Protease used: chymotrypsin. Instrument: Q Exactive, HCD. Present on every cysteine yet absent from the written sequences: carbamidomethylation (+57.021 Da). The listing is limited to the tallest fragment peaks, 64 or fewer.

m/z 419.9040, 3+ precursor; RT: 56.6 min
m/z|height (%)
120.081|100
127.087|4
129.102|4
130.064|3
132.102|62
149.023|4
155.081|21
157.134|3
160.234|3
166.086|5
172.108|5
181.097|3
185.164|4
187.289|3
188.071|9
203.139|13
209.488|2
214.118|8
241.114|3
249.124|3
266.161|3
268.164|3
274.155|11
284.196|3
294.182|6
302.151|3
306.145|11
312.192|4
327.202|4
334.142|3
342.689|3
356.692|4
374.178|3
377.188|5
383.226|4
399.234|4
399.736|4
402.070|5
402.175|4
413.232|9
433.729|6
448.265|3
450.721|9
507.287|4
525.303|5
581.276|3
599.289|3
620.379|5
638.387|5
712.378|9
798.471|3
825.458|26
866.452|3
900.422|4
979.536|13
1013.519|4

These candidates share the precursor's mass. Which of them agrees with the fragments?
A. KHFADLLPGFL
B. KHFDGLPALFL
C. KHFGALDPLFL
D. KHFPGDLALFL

Candidate A, KHFADLLPGFL. Matches (b and y ions) = 8 for A, 6 for B, 6 for C and 6 for D.

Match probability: 99%
Matched peaks: [(120.081, "immonium F"), (127.087, "int PG-CO"), (132.102, "y1+"), (155.081, "int PG"), (266.161, "b2+"), (268.164, "int LPG"), (302.151, "int PGF"), (334.142, "int FAD"), (356.692, "b6++"), (413.232, "b3+"), (599.289, "b5+"), (712.378, "b6+"), (825.458, "b7+"), (979.536, "b9+")]